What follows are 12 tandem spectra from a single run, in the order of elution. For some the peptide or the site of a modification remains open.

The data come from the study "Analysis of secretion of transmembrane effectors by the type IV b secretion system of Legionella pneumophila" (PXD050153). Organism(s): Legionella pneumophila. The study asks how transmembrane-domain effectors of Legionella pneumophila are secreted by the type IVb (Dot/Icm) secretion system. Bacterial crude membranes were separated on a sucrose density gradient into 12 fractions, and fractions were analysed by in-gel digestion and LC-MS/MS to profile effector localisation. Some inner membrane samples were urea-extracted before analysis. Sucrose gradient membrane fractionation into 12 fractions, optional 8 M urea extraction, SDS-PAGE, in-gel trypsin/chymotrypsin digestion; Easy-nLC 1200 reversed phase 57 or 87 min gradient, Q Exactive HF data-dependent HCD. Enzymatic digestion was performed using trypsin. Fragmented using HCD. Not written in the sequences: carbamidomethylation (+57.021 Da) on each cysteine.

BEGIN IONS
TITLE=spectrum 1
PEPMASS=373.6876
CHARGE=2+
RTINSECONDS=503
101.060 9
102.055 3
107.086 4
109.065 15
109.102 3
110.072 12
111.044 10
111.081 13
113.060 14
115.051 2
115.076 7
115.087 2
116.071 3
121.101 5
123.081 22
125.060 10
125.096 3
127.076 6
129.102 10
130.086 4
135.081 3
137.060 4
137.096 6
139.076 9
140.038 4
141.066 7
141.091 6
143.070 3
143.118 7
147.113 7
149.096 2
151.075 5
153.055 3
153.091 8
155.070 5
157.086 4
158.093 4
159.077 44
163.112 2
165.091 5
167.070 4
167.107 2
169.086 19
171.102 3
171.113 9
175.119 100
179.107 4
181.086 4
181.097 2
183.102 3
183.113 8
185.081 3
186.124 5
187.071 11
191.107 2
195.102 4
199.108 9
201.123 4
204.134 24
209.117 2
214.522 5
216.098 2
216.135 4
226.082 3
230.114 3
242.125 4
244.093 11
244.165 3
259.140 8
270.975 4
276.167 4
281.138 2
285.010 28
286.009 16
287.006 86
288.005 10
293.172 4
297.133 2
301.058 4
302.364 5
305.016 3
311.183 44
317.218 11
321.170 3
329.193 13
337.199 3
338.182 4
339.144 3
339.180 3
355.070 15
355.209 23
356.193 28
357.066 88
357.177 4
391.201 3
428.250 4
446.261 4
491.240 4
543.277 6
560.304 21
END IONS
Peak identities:
m/z 147.113: y1+ +K
m/z 204.134: y2+ +G
m/z 317.218: y3+ +I
m/z 446.261: y4+ +E
m/z 560.304: y5+ +N
m/z 187.071: b2+ +DA
m/z 129.102: y1-H2O+
m/z 130.086: y1-NH3+
m/z 186.124: y2-H2O+
m/z 428.250: y4-H2O+
m/z 543.277: y5-NH3+
m/z 159.077: a2+
m/z 102.055: immonium E
Best hit: DANEIGK
Match probability: 0.85
Close rivals: n/a
Mods: none; Stretches of unproven order: D1-A2

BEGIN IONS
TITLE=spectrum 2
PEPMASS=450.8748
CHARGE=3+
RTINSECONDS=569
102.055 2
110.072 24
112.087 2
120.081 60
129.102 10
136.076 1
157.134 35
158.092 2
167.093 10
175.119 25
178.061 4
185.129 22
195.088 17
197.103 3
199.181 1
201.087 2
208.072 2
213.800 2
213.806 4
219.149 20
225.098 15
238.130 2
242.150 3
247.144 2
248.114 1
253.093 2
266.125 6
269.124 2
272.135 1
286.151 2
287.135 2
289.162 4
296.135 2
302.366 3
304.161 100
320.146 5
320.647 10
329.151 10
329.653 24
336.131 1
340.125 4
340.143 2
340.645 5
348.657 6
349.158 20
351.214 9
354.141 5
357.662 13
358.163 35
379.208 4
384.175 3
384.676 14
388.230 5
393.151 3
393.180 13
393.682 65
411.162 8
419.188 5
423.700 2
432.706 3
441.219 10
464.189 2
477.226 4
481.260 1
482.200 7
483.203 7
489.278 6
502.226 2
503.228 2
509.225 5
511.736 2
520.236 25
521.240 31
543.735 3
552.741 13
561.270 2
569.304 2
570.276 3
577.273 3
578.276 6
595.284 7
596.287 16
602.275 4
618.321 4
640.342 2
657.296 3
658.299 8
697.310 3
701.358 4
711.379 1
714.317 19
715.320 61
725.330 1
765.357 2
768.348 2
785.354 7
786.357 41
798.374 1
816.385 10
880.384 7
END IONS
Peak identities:
m/z 175.119: y1+ +R
m/z 289.162: y2+ +N
m/z 388.230: y3+ +V
m/z 489.278: y4+ +T
m/z 618.321: y5+ +E
m/z 765.357: y6+ +M(+15.99)
m/z 880.384: y7+ +D
m/z 509.225: y8++ +H
m/z 552.741: y9++ +S
m/z 602.275: y10++ +V
m/z 247.144: b2+ +FV
m/z 482.200: b8++
m/z 158.092: y1-NH3+
m/z 272.135: y2-NH3+
m/z 701.358: y6-CH4SO+
m/z 816.385: y7-CH4SO+
m/z 477.226: y8-CH4SO++
m/z 543.735: y9-H2O++
m/z 570.276: y10-CH4SO++
m/z 219.149: a2+
m/z 102.055: immonium E
m/z 110.072: immonium H
m/z 112.087: immonium R-NH3
m/z 120.081: immonium F
Best hit: FVSHDM(+15.99)ETVNR
Match probability: 0.99
Close rivals: n/a
Mods: oxidation on M6; Stretches of unproven order: none

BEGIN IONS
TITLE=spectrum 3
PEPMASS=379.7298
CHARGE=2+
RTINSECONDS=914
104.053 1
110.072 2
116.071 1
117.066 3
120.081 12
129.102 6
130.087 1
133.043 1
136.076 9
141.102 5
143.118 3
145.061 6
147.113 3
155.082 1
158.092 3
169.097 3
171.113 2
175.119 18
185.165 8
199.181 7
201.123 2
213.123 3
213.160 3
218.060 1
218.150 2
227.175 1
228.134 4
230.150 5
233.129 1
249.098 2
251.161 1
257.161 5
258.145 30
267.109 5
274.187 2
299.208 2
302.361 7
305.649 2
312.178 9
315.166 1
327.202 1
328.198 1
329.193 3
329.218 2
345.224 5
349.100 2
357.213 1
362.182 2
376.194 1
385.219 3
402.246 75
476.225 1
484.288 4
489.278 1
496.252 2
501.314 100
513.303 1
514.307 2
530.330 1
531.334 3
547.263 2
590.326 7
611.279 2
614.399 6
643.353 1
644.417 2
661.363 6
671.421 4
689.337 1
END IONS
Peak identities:
m/z 175.119: y1+ +R
m/z 274.187: y2+ +V
m/z 345.224: y3+ +A
m/z 402.246: y4+ +G
m/z 501.314: y5+ +V
m/z 251.161: y5++
m/z 614.399: y6+ +I
m/z 671.421: y7+ +G
m/z 145.061: b2+ +SG
m/z 258.145: b3+ +I
m/z 357.213: b4+ +V
m/z 158.092: y1-NH3+
m/z 257.161: y2-NH3+
m/z 328.198: y3-NH3+
m/z 385.219: y4-NH3+
m/z 484.288: y5-NH3+
m/z 117.066: a2+
m/z 230.150: a3+
m/z 329.218: a4+
m/z 143.118: int(GI-CO)
m/z 171.113: int(GI)
m/z 185.165: int(IV-CO)
m/z 213.160: int(IV)
m/z 228.134: int(VGA)
m/z 327.202: int(GIVG)
Best hit: SGIVGAVR
Match probability: 0.99
Close rivals: n/a
Mods: none; Stretches of unproven order: none

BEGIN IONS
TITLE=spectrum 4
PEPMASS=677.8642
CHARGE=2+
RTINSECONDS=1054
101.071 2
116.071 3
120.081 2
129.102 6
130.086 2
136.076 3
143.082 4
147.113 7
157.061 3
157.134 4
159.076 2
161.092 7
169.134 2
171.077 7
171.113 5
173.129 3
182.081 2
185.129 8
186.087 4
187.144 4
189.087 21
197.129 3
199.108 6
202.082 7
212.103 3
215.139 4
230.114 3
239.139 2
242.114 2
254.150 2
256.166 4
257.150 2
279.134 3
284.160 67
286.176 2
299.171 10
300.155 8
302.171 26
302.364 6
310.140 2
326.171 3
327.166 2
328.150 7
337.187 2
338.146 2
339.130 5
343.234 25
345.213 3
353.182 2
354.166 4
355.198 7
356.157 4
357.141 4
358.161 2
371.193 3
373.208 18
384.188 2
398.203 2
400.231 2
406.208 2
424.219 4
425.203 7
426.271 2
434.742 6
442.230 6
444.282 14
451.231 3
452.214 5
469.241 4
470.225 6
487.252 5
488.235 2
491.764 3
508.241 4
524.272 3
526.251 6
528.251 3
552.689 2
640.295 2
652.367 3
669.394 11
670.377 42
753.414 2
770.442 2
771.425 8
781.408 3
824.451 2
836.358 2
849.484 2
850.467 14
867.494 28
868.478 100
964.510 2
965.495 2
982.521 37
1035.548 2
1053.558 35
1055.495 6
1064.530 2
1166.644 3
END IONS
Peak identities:
m/z 147.113: y1+ +K
m/z 343.234: y3+ +PV
m/z 444.282: y4+ +T
m/z 670.377: y6+ +PQ(+0.98)
m/z 771.425: y7+ +T
m/z 868.478: y8+ +P
m/z 434.742: y8++
m/z 982.521: y9+ +N
m/z 491.764: y9++
m/z 1053.558: y10+ +A
m/z 1166.644: y11+ +I
m/z 189.087: b2+ +ST
m/z 302.171: b3+ +I
m/z 373.208: b4+ +A
m/z 487.252: b5+ +N
m/z 129.102: y1-H2O+
m/z 130.086: y1-NH3+
m/z 426.271: y4-H2O+
m/z 652.367: y6-H2O+
m/z 753.414: y7-H2O+
m/z 850.467: y8-H2O+
m/z 964.510: y9-H2O+
m/z 965.495: y9-NH3+
m/z 1035.548: y10-H2O+
m/z 171.077: b2-H2O+
m/z 284.160: b3-H2O+
m/z 355.198: b4-H2O+
m/z 469.241: b5-H2O+
m/z 470.225: b5-NH3+
m/z 161.092: a2+
m/z 345.213: a4+
m/z 157.134: int(IA-CO)
m/z 169.134: int(PV-CO)
m/z 171.113: int(PT-CO)
m/z 185.129: int(IA)
m/z 186.087: int(AN)
m/z 187.144: int(TI-CO)
m/z 197.129: int(PV)
m/z 199.108: int(PT)
m/z 212.103: int(NP)
m/z 215.139: int(TI)
m/z 286.176: int(TIA)
m/z 299.171: int(IAN)
m/z 310.140: int(TPQ(+0.98)-H2O)
m/z 328.150: int(TPQ(+0.98))
m/z 384.188: int(ANPT)
m/z 425.203: int(PTPQ(+0.98))
m/z 524.272: int(PQ(+0.98)TPV)
m/z 526.251: int(PTPQ(+0.98)T)
Best hit: STIANPTPQ(+0.98)TPVK
Match probability: 0.98
Close rivals: n/a
Mods: deamidation on Q9; Stretches of unproven order: S1-T2, P8-Q9, P11-V12

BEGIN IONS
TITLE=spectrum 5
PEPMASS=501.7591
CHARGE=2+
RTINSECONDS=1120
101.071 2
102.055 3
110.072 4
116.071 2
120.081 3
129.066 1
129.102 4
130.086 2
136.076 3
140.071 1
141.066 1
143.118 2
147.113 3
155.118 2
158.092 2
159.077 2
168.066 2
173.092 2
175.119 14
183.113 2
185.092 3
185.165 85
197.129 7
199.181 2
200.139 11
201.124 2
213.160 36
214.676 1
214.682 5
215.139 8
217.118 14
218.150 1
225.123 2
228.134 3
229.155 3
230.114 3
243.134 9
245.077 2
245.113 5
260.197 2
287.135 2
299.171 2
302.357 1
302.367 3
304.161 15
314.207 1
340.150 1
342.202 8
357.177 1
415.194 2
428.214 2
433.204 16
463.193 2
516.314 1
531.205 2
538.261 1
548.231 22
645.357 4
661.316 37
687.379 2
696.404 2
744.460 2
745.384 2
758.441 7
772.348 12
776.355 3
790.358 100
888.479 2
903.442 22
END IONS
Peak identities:
m/z 175.119: y1+ +R
m/z 304.161: y2+ +E
m/z 433.204: y3+ +E
m/z 548.231: y4+ +D
m/z 661.316: y5+ +I
m/z 790.358: y6+ +E
m/z 903.442: y7+ +L
m/z 213.160: b2+ +VL
m/z 342.202: b3+ +E
m/z 158.092: y1-NH3+
m/z 287.135: y2-NH3+
m/z 415.194: y3-H2O+
m/z 531.205: y4-NH3+
m/z 772.348: y6-H2O+
m/z 185.165: a2+
m/z 314.207: a3+
m/z 215.139: int(LE-CO)
m/z 225.123: int(LE-H2O)
m/z 243.134: int(LE)
m/z 245.077: int(DE)
m/z 102.055: immonium E
Best hit: VLEIDEER
Match probability: 0.99
Close rivals: n/a
Mods: none; Stretches of unproven order: none

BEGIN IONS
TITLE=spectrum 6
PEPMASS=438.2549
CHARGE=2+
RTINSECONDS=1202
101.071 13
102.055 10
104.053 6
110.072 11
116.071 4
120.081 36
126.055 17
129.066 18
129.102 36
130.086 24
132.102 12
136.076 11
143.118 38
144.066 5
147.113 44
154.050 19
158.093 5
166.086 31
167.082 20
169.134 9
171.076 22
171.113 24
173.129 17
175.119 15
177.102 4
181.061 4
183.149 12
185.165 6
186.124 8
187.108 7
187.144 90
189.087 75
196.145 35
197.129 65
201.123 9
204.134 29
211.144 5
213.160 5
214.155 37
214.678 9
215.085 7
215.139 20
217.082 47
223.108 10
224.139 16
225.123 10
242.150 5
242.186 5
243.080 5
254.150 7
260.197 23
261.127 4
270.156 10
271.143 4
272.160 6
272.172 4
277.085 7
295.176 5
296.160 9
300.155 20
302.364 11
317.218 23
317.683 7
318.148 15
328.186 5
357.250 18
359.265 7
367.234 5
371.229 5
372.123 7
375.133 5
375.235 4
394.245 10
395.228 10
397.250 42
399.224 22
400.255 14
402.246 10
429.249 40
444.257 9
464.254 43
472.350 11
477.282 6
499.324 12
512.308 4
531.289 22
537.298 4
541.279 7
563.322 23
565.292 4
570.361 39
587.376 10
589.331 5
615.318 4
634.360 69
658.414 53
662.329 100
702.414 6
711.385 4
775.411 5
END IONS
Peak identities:
m/z 147.113: y1+ +K
m/z 204.134: y2+ +G
m/z 317.218: y3+ +L
m/z 464.254: y4+ +M(+15.99)
m/z 563.322: y5+ +V
m/z 634.360: y6+ +A
m/z 317.683: y6++
m/z 242.150: b2+ +QI
m/z 129.102: y1-H2O+
m/z 130.086: y1-NH3+
m/z 186.124: y2-H2O+
m/z 187.108: y2-NH3+
m/z 400.255: y4-CH4SO+
m/z 499.324: y5-CH4SO+
m/z 570.361: y6-CH4SO+
m/z 224.139: b2-H2O+
m/z 225.123: b2-NH3+
m/z 295.176: b3-H2O+
m/z 296.160: b3-NH3+
m/z 394.245: b4-H2O+
m/z 395.228: b4-NH3+
m/z 541.279: b5-H2O+
m/z 711.385: b7-H2O+
m/z 101.071: a1+
m/z 214.155: a2+
m/z 429.249: precursor-H2O++
m/z 318.148: int(AVM(+15.99))
m/z 104.053: immonium M
Best hit: QIAVM(+15.99)LGK
Match probability: 0.99
Close rivals: n/a
Mods: oxidation on M5; Stretches of unproven order: Q1-I2

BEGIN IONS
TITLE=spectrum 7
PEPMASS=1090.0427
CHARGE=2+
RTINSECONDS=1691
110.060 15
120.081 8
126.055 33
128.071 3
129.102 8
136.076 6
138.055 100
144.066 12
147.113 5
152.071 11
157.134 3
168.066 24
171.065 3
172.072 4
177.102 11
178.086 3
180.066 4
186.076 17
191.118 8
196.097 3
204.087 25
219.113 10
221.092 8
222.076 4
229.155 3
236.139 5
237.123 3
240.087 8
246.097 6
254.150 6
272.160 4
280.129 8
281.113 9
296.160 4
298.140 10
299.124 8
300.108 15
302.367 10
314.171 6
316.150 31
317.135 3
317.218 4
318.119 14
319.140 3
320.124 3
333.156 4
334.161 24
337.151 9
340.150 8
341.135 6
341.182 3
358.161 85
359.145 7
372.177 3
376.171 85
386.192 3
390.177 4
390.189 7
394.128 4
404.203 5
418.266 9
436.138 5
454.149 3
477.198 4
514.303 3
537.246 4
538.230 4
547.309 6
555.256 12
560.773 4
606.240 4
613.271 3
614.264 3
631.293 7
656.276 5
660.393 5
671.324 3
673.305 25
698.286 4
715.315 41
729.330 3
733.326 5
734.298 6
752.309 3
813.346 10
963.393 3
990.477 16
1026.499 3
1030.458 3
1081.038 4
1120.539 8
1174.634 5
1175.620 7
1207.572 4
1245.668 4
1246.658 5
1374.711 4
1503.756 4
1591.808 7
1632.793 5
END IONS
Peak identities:
m/z 147.113: y1+ +K
m/z 317.218: y3+ +GI
m/z 418.266: y4+ +T
m/z 547.309: y5+ +E
m/z 660.393: y6+ +L
m/z 1175.620: y11+
m/z 1246.658: y12+ +A
m/z 1374.711: y13+ +Q
m/z 1503.756: y14+ +E
m/z 990.477: y18++
m/z 129.102: y1-H2O+
m/z 1081.038: precursor-H2O++
m/z 136.076: immonium Y
Best hit: KAPSYEEQAGSQ(+0.98)ELLETGIK
Match probability: 0.50
Close rivals: KAPSYEEQ(+0.98)AGSQELLETGIK (0.35)

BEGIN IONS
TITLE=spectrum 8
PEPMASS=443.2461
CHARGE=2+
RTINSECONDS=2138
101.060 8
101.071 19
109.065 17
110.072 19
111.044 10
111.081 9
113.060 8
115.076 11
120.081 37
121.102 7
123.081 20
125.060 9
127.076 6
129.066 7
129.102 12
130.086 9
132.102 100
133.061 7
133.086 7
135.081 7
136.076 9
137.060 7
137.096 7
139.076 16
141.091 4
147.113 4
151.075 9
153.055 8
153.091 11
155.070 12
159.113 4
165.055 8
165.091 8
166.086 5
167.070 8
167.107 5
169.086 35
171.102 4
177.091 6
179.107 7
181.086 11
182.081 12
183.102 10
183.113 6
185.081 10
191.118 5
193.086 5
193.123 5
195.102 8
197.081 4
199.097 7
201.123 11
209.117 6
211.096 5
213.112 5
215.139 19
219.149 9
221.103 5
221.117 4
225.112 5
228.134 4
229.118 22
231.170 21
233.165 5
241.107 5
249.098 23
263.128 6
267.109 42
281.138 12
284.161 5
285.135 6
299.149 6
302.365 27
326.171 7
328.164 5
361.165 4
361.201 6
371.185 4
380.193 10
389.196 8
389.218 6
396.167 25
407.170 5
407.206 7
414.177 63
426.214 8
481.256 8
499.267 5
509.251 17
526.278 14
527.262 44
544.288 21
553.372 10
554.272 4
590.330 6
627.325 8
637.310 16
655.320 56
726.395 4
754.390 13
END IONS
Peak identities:
m/z 132.102: y1+ +L
m/z 231.170: y2+ +V
m/z 267.109: b2+ +EH
m/z 414.177: b3+ +F
m/z 527.262: b4+ +L
m/z 655.320: b5+ +Q
m/z 328.164: b5++
m/z 754.390: b6+ +V
m/z 249.098: b2-H2O+
m/z 396.167: b3-H2O+
m/z 509.251: b4-H2O+
m/z 637.310: b5-H2O+
m/z 499.267: a4+
m/z 627.325: a5+
m/z 726.395: a6+
m/z 389.218: int(FLQ)
m/z 526.278: int(HFLQ)
m/z 101.071: immonium Q
m/z 110.072: immonium H
m/z 120.081: immonium F
Best hit: EHFLQVL
Match probability: 0.95
Close rivals: n/a
Mods: none; Stretches of unproven order: E1-H2

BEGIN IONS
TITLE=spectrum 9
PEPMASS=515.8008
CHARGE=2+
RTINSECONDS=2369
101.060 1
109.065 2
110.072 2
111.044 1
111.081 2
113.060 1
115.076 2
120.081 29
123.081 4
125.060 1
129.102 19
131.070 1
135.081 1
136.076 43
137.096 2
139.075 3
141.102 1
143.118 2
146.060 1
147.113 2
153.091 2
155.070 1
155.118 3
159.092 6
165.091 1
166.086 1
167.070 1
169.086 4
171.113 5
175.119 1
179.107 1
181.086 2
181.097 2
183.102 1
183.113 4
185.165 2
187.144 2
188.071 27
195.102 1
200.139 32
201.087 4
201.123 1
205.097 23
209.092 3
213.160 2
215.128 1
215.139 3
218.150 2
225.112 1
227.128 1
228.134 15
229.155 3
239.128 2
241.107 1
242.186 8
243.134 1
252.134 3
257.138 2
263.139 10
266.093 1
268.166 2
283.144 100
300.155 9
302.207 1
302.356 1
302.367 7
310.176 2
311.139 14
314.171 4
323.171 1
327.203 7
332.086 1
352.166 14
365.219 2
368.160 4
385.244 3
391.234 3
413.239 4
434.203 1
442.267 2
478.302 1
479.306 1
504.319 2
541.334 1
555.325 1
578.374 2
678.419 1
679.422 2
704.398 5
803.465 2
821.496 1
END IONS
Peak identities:
m/z 166.086: y1+ +F
m/z 263.139: y2+ +P
m/z 391.234: y3+ +K
m/z 504.319: y4+ +L
m/z 704.398: y6+ +AE
m/z 803.465: y7+ +V
m/z 228.134: b2+ +NL
m/z 327.203: b3+ +V
m/z 310.176: b3-NH3+
m/z 200.139: a2+
m/z 300.155: int(VAE)
m/z 314.171: int(AEL)
m/z 413.239: int(LVAE)
m/z 442.267: int(AELK)
m/z 120.081: immonium F
Best hit: NLVAELKPF
Match probability: 0.75
Close rivals: n/a

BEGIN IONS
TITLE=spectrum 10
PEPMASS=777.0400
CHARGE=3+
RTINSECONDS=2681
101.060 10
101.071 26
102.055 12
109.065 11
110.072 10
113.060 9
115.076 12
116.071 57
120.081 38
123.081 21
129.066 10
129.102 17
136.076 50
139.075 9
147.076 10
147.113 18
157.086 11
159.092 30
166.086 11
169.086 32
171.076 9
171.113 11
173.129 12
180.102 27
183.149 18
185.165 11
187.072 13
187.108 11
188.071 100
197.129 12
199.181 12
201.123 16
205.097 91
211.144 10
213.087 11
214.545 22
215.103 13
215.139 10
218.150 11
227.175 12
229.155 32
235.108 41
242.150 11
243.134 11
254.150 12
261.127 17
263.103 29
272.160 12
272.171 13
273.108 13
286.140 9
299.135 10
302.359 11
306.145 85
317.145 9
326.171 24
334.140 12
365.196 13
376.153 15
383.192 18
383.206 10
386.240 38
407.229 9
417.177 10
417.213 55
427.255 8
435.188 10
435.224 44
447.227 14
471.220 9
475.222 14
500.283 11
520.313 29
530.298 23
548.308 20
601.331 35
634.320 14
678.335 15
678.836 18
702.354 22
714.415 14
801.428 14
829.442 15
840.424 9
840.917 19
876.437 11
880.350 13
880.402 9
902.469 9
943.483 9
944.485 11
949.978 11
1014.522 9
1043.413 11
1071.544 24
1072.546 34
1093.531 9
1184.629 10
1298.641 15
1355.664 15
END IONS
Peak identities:
m/z 147.113: y1+ +K
m/z 218.150: y2+ +A
m/z 386.240: y4+ +PA
m/z 500.283: y5+ +N
m/z 601.331: y6+ +T
m/z 714.415: y7+ +I
m/z 829.442: y8+ +D
m/z 943.483: y9+ +N
m/z 1014.522: y10+ +A
m/z 1071.544: y11+ +G
m/z 1184.629: y12+ +I
m/z 263.103: b2+ +DF
m/z 334.140: b3+ +A
m/z 435.188: b4+ +T
m/z 880.350: b8+
m/z 1043.413: b9+ +Y
m/z 129.102: y1-H2O+
m/z 201.123: y2-NH3+
m/z 272.160: y3-NH3+
m/z 417.177: b4-H2O+
m/z 235.108: a2+
m/z 306.145: a3+
m/z 242.150: int(IGA)
m/z 286.140: int(DVA)
m/z 120.081: immonium F
m/z 136.076: immonium Y
m/z 944.485: y9+ isotope
m/z 1072.546: y11+ isotope
Best hit: DFATCDVAYVIGANDITNPAAK at M+3
Match probability: 0.99
Close rivals: n/a
Mods: only the fixed ones; Stretches of unproven order: D1-F2, C5-A8, P19-A20

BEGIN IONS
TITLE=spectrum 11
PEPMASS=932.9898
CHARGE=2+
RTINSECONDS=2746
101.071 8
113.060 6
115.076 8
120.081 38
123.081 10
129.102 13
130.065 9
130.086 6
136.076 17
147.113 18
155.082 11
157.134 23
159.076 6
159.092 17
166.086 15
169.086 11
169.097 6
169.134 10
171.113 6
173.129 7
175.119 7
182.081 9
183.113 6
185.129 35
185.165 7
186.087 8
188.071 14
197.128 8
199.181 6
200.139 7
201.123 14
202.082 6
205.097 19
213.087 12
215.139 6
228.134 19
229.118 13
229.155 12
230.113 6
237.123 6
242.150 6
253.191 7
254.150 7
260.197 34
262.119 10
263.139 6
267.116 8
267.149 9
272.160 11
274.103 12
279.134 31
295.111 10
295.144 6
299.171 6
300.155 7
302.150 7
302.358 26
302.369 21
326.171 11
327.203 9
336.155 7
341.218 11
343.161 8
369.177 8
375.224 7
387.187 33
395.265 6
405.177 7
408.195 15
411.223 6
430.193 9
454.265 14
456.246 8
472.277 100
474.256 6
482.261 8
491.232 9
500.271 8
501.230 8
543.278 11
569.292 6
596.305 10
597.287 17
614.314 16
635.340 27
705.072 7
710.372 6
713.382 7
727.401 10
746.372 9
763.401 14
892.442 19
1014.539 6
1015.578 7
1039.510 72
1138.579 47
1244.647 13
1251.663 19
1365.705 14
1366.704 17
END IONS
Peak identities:
m/z 147.113: y1+ +K
m/z 260.197: y2+ +L
m/z 375.224: y3+ +D
m/z 472.277: y4+ +P
m/z 635.340: y5+ +Y
m/z 763.401: y6+ +Q
m/z 892.442: y7+ +E
m/z 1039.510: y8+ +F
m/z 1138.579: y9+ +V
m/z 1251.663: y10+ +L
m/z 1365.705: y11+ +N
m/z 185.129: b2+ +IA
m/z 272.160: b3+ +S
m/z 387.187: b4+ +N(+0.98)
m/z 500.271: b5+ +L
m/z 614.314: b6+ +N
m/z 727.401: b7+ +L
m/z 129.102: y1-H2O+
m/z 130.086: y1-NH3+
m/z 454.265: y4-H2O+
m/z 746.372: y6-NH3+
m/z 254.150: b3-H2O+
m/z 369.177: b4-H2O+
m/z 482.261: b5-H2O+
m/z 596.305: b6-H2O+
m/z 597.287: b6-NH3+
m/z 710.372: b7-NH3+
m/z 157.134: a2+
m/z 159.076: int(AS)
m/z 200.139: int(LN-CO)
m/z 201.123: int(N(+0.98)L-CO)
m/z 213.087: int(PD)
m/z 228.134: int(LN)
m/z 229.118: int(N(+0.98)L)
m/z 274.103: int(ASN(+0.98))
m/z 326.171: int(PDL)
m/z 327.203: int(NLV)
m/z 341.218: int(LNL)
m/z 343.161: int(N(+0.98)LN)
m/z 405.177: int(FEQ)
m/z 430.193: int(SN(+0.98)LN)
m/z 456.246: int(N(+0.98)LNL)
m/z 101.071: immonium Q
m/z 120.081: immonium F
m/z 136.076: immonium Y
m/z 1366.704: y11+ isotope
Best hit: IASN(+0.98)LNLVFEQYPDLK
Match probability: 0.99
Close rivals: n/a
Mods: deamidation on N4; Stretches of unproven order: I1-A2

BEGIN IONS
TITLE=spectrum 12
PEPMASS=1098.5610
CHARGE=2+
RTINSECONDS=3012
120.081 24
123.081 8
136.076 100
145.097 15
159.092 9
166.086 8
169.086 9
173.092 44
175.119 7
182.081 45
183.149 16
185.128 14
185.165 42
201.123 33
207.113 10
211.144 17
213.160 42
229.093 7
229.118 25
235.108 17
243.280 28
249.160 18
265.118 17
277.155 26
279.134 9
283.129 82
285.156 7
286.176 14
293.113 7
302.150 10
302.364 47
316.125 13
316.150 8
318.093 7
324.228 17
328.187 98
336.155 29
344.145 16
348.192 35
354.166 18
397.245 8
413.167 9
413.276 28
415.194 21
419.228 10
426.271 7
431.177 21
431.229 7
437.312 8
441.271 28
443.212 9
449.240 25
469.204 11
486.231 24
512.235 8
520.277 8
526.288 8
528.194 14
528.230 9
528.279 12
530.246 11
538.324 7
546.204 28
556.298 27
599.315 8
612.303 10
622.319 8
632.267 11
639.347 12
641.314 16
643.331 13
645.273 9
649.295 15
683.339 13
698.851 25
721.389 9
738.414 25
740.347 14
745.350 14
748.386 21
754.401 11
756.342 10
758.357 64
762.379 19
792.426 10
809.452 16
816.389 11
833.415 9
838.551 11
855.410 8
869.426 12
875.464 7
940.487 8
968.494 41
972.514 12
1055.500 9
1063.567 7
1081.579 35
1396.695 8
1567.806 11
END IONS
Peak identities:
m/z 182.081: y1+ +Y
m/z 283.129: y2+ +T
m/z 354.166: y3+ +A
m/z 213.160: b2+ +LV
m/z 328.187: b3+ +D
m/z 441.271: b4+ +I
m/z 556.298: b5+ +D
m/z 643.331: b6+ +S
m/z 758.357: b7+ +D
m/z 855.410: b8+ +P
m/z 968.494: b9+ +I
m/z 1081.579: b10+ +I
m/z 1396.695: b13+ +SNN
m/z 265.118: y2-H2O+
m/z 336.155: y3-H2O+
m/z 449.240: y4-H2O+
m/z 612.303: y5-H2O+
m/z 683.339: y6-H2O+
m/z 740.347: b7-H2O+
m/z 1063.567: b10-H2O+
m/z 185.165: a2+
m/z 413.276: a4+
m/z 145.097: int(AT-CO)
m/z 173.092: int(AT)
m/z 183.149: int(PI-CO)
m/z 185.128: int(LA)
m/z 201.123: int(IS)
m/z 207.113: int(AY-CO)
m/z 211.144: int(PI)
m/z 229.093: int(NN)
m/z 229.118: int(DI)
m/z 235.108: int(AY)
m/z 249.160: int(YL-CO)
m/z 277.155: int(YL)
m/z 285.156: int(NVA)
m/z 286.176: int(LAT)
m/z 316.125: int(SNN)
m/z 316.150: int(IDS)
m/z 318.093: int(DSD)
m/z 324.228: int(PII)
m/z 344.145: int(DID)
m/z 348.192: int(AYL)
m/z 415.194: int(SNNV)
m/z 419.228: int(AYLA)
m/z 431.177: int(DIDS)
m/z 443.212: int(VDID)
m/z 639.347: int(PIISNN)
m/z 136.076: immonium Y
Best hit: LVDIDSDPIISNNVAYLATY
Match probability: 0.99
Close rivals: n/a
Mods: none; Stretches of unproven order: L1-V2, S11-N13, V14-L17